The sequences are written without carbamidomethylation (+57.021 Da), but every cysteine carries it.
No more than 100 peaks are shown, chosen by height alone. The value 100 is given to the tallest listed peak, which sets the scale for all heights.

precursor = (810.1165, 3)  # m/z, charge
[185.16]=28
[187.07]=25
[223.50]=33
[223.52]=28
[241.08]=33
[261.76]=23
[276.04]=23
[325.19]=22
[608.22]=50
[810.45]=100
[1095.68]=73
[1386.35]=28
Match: [Acetyl]-SEADYAKTTKPVPNIVALEVLK (weak, 60%); another sequence or form (weak, 40%)
Observed mass: 2427.328 Da
Labelled peaks:
187.07: int. AD
241.08: b2-H2O
325.19: int. PNI
608.22: b5
1095.68: y10

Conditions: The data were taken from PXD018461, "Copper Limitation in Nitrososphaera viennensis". Organism(s): Nitrososphaera viennensis EN76. The sample: strain: EN76; material: cells; treatment: copper limitation (TETA chelator); time: 13 days; extract: TRIzol protein extract. Proteins were cut into peptides with trypsin. Note that the instrument was Q Exactive Plus. Where isotope peaks gave a fragment's charge, it was converted to its singly charged m/z.